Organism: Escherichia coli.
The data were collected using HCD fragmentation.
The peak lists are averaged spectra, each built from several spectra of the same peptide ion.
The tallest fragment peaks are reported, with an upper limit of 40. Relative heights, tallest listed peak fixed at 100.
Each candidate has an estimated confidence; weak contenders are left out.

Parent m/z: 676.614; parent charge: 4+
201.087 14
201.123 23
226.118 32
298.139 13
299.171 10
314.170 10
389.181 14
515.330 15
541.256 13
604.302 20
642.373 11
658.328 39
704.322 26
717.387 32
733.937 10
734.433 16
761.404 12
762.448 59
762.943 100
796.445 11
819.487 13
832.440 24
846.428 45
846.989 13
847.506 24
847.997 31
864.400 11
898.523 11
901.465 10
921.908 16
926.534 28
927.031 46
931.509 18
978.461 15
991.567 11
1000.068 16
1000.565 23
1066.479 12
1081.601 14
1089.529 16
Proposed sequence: VTDPQYFGTGLGIAVRPDN[+0.9840]KALLEK (confidence 0.90)
PTMs: deamidation on N19 | Molecular formula: C122H195N31O38 | Bonds covered: 11 of 24 | Protein: ABC transporter arginine-binding protein 1 (artJ, P30860) | Protein positions: 195-219 | Organism: Escherichia coli
Assigned peaks:
b(2) 201.12
PQ internal 226.12
b(3)-H2O 298.14
PQY internal 389.18
b(5) 541.26
y(11)²⁺ 642.37
b(6) 704.32
y(13)²⁺ 734.43
y(14)²⁺ 762.94
y(15)²⁺ 819.49
y(16)²⁺ 848.00
y(17)²⁺ 898.52
y(18)²⁺ 927.03
y(8) 931.51
y(19)-H2O²⁺ 991.57
y(19)²⁺ 1000.57
b(10) 1066.48